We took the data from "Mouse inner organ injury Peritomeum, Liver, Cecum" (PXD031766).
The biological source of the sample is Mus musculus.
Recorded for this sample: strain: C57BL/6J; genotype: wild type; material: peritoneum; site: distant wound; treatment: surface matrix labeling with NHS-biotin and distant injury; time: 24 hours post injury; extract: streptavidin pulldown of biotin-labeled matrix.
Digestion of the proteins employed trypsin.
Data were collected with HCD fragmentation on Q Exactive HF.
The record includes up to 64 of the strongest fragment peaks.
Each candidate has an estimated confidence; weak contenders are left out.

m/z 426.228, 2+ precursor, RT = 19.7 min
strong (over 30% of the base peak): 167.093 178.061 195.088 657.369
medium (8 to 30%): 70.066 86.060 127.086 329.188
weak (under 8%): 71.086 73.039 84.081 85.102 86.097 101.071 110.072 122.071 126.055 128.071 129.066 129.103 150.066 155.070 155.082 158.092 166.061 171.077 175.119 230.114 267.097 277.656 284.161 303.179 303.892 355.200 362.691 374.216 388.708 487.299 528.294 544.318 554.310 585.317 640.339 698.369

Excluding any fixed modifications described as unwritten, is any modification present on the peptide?
Yes, the peptide is modified: oxidation on P3.

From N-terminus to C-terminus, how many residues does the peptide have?
Its length is 9 residues.

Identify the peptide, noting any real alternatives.
* GHP[Oxidation]GLAGAR - 0.90

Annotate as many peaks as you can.
175.119  y1
303.179  y3
374.216  y4
487.299  y5
544.318  y6
657.369  y7
329.188  y7++
195.088  b2
158.092  y1-NH3
640.339  y7-NH3
167.093  a2
101.071  internal AG-CO
129.066  internal AG
171.077  internal P[Oxidation]G
284.161  internal P[Oxidation]GL
355.200  internal P[Oxidation]GLA
70.066  imm(P)
86.097  imm(L/I)
110.072  imm(H)

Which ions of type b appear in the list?
b2.

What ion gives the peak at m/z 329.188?
What appears at m/z 329.188 is y7++, namely the last 7 residues (PGLAGAR), charge 2+.

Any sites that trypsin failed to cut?
No site was missed.

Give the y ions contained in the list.
y1, y3, y4, y5, y6 and y7.